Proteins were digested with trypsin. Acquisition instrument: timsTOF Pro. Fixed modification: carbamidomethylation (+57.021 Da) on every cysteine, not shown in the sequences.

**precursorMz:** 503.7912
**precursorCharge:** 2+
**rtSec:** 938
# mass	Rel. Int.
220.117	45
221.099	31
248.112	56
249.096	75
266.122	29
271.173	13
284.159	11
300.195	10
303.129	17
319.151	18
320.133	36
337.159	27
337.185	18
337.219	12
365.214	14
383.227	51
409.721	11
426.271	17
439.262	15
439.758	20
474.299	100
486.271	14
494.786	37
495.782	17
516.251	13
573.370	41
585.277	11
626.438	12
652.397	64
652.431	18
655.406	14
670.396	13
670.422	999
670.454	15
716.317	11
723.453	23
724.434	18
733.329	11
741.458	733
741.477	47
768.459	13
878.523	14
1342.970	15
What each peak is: 248.112: b2-H2O, 249.096: b2-NH3, 266.122: b2, 271.173: y2-NH3, 284.159: int PVS, 319.151: b3-H2O, 320.133: b3-NH3, 337.159: b3, 383.227: int PVSV, 439.758: y8++, 474.299: y4, 494.786: parent-H2O++, 516.251: b5-NH3, 573.370: y5, 670.422: y6, 723.453: y7-H2O, 724.434: y7-NH3, 741.458: y7, 878.523: y8
Sequence: QHAPVSVLR (very strong, 99%)
Mass error: -4.1 ppm
Share of listed intensity explained: 83%
Bond coverage: 5 of 8
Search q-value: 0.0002
Neutral mass: 1005.568 Da